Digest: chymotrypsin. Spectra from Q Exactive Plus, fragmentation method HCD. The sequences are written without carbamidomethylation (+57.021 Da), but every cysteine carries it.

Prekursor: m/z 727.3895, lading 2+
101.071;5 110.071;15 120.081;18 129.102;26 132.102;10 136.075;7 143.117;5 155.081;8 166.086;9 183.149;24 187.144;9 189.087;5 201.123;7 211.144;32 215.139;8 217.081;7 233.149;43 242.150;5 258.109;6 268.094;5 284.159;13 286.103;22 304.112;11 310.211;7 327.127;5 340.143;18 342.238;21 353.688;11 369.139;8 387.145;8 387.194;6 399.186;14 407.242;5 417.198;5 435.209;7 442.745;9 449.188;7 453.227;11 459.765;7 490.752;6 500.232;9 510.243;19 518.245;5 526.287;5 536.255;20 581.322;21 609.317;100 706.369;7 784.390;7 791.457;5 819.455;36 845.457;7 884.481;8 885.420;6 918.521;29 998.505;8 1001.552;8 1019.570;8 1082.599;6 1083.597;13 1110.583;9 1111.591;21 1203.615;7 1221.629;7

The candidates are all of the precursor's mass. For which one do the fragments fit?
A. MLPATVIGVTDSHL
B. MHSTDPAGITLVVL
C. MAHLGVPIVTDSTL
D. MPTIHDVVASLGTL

Option: C; peptide: MAHLGVPIVTDSTL. Totals of matched b and y ions: 1 for A, 1 for B, 16 for C and 3 for D.

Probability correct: 0.99
Assigned peaks:
y1: 132.102
y2: 233.149
y4: 435.209
y5: 536.255
y8: 845.457
y10: 1001.552
b3: 340.143
b4: 453.227
b6: 609.317
b7: 706.369
b7++: 353.688
b8: 819.455
b9: 918.521
b9++: 459.765
b10: 1019.570
b12: 1221.629
y2-H2O: 215.139
y4-H2O: 417.198
y5-H2O: 518.245
b12-H2O: 1203.615
a6: 581.322
a8: 791.457
int(PI-CO): 183.149
int(ST): 189.087
int(VT): 201.123
int(PI): 211.144
int(TD): 217.081
int(TDS-H2O): 286.103
int(TDS): 304.112
int(VPI): 310.211
int(HLGV): 407.242
int(PIVTD): 526.287
imm(H): 110.071